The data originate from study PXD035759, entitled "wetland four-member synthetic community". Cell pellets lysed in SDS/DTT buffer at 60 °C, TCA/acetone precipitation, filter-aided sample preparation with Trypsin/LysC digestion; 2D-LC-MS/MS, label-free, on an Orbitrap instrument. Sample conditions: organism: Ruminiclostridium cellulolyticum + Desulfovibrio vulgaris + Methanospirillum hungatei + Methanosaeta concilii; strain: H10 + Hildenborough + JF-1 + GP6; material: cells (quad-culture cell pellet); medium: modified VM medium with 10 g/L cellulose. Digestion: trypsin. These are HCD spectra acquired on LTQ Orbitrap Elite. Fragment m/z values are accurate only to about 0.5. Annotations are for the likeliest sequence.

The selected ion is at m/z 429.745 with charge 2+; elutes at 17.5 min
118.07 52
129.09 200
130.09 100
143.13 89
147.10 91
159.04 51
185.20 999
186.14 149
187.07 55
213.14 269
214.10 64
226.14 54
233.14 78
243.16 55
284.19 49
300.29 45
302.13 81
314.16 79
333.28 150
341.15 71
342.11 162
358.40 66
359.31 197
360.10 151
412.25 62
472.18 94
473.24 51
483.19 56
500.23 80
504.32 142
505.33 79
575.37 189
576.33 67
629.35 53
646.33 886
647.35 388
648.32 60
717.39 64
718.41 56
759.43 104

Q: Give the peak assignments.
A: 129.09: y1-H2O | 147.10: y1 | 159.04: imm. W | 185.20: a2 | 213.14: b2 | 284.19: b3 | 333.28: y2 | 412.25: b5 | 504.32: y4 | 575.37: y5 | 576.33: y5 13C | 629.35: y6-NH3 | 646.33: y6 | 647.35: y6 13C | 759.43: y7

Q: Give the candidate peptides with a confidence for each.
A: VIAAGNWK (0.99)

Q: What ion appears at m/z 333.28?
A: It is y2 at m/z 333.28: the last 2 residues (WK), charge 1+.

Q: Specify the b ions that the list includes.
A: b2, b3 and b5.